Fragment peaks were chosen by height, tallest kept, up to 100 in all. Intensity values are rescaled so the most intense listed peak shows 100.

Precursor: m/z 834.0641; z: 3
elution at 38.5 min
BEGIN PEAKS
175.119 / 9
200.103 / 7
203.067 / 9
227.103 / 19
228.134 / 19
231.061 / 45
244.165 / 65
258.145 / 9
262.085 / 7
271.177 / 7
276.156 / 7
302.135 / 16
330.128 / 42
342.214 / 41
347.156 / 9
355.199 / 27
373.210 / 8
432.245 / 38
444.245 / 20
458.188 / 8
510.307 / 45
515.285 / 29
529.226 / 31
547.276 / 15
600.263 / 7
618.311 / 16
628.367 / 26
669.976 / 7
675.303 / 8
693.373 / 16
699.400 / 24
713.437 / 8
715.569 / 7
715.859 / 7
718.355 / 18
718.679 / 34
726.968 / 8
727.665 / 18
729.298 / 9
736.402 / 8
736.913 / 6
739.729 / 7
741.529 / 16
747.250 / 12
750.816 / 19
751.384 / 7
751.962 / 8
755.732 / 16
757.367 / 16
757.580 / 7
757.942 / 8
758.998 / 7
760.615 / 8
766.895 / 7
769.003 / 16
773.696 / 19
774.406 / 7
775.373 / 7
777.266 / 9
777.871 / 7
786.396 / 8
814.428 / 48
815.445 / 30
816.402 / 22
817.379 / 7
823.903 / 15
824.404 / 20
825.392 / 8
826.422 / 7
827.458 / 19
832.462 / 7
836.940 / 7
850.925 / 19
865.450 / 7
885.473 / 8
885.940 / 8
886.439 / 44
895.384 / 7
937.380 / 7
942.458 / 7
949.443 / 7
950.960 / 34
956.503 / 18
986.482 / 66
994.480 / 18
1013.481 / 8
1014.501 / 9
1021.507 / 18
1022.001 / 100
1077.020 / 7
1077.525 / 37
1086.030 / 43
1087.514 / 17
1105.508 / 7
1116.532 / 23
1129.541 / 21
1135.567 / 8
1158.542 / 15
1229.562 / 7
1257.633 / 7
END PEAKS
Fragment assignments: 276.16 -> y2 +EK, 432.25 -> y4 +GV, 547.28 -> y5 +D, 618.31 -> y6 +A, 814.43 -> y8 +PV, 885.47 -> y9 +A, 1014.50 -> y10 +E, 1129.54 -> y11 +D, 1257.63 -> y12 +K, 693.37 -> y13^2 +K, 786.40 -> y15^2 +AN(+0.98), 850.93 -> y16^2 +E, 886.44 -> y17^2 +A, 950.96 -> y18^2 +E, 986.48 -> y19^2 +A, 1022.00 -> y20^2 +A, 1086.03 -> y21^2 +Q, 1135.57 -> y22^2 +V, 231.06 -> b2 +DD, 330.13 -> b3 +V, 458.19 -> b4 +Q, 529.23 -> b5 +A, 600.26 -> b6 +A, 729.30 -> b7 +E, 258.15 -> y2-H2O, 942.46 -> y18-NH3^2, 1013.48 -> y20-NH3^2, 1077.02 -> y21-H2O^2, 1077.53 -> y21-NH3^2, 203.07 -> a2, 302.14 -> a3, 200.10 -> internal-QA, 228.13 -> internal-VQ
Top hit: DDVQAAEAEAN(+0.98)KKDEAPVADGVEK (good)
Modified residues: deamidation on N11; Chemical formula: C103H166N28O44; Calculated mass: 2499.1613 Da; Precursor mass error: +3.7 ppm; Matched intensity: 44%; Backbone bonds with an ion: 18 of 23; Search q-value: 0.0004

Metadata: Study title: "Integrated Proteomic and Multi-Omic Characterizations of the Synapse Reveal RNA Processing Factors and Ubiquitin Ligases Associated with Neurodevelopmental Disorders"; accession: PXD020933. Organisms in this study: Homo sapiens and Mus musculus. Sample details: strain: hiPSC-derived induced neurons; material: induced neurons; time: 3 weeks; extract: postsynaptic density fraction. Digestion was done with trypsin. Data were collected with HCD fragmentation on Q Exactive.